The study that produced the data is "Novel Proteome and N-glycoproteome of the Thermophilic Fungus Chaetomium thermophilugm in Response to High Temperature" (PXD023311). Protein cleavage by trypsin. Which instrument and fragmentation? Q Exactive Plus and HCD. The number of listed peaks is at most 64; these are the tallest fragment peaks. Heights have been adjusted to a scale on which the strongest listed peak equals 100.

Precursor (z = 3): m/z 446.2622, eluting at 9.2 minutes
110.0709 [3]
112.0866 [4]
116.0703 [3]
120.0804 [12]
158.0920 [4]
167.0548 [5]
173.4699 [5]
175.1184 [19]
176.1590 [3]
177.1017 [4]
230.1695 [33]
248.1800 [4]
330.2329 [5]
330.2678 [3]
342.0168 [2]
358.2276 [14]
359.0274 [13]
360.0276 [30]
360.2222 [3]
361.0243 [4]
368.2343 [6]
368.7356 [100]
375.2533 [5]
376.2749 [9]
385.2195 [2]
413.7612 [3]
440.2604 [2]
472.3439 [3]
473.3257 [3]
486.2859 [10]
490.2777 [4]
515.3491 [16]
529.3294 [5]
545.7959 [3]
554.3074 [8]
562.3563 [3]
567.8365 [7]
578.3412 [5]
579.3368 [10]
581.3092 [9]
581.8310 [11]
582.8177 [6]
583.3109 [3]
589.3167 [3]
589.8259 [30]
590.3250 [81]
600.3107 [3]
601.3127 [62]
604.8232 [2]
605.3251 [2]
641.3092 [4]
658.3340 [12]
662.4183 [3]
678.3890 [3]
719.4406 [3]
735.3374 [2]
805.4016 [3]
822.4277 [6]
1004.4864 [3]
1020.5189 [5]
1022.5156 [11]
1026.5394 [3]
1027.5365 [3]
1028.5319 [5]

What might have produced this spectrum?
* [TMT6plex]-QQDGFK[TMT6plex]R (0.99)

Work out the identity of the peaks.
175.12  y1+
368.74  y4++
490.28  y6++
358.23  b1+
486.29  b2+
601.31  b3+
658.33  b4+
805.40  b5+
581.83  b6++
158.09  y1-NH3+
515.35  y2-NH3+
662.42  y3-NH3+
719.44  y4-NH3+
360.22  y4-NH3++
641.31  b4-NH3+
330.23  a1+
440.26  prec-H2O+++
562.36  GFK[TMT6plex] internal
112.09  imm(R-NH3)
120.08  imm(F)
230.17  cleaved tag

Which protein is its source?
ABM domain-containing protein (CTHT_0059840, G0SEV5, Chaetomium thermophilum), residues 28 to 34.

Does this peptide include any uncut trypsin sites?
Yes, 1: after K6.

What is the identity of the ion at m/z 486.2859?
What appears at m/z 486.2859 is b2+, namely the first 2 residues (QQ), charge 1+.

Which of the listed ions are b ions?
b1, b2, b3, b4, b5 and b6.